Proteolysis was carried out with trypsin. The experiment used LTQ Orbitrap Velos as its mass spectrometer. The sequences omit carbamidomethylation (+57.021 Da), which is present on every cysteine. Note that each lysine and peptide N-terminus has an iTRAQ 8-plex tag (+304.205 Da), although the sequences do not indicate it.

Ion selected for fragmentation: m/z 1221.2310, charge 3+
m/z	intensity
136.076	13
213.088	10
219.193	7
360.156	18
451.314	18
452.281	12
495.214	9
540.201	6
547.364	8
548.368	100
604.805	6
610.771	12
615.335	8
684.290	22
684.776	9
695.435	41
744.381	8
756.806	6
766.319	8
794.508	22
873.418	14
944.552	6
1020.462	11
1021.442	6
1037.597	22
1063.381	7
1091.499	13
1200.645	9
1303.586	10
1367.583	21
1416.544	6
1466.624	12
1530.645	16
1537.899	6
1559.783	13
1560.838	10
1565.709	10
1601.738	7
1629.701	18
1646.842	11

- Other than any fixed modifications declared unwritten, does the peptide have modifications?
  Yes, it is modified: oxidation on M5 and oxidation on M8.

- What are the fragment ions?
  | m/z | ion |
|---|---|
| 451.314 | y1 |
| 548.368 | y2 |
| 695.435 | y3 |
| 794.508 | y4 |
| 1037.597 | y6 |
| 1200.645 | y7 |
| 1559.783 | y10 |
| 1646.842 | y11 |
| 452.281 | b1 |
| 615.335 | b2 |
| 744.381 | b3 |
| 873.418 | b4 |
| 1020.462 | b5 |
| 1091.499 | b6 |
| 1367.583 | b8 |
| 1530.645 | b9 |
| 1629.701 | b10 |
| 1565.709 | b10-CH4SO |
| 360.156 | internal PDF |
| 766.319 | internal PDFYGW |
| 136.076 | imm Y |

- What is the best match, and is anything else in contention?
  FYEEM(ox)AEM(ox)YVGDDVSPDFYGWVFPK
Probability correct: 99%

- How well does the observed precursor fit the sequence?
  theoretical_mz=1221.2383; error=-6.0 ppm.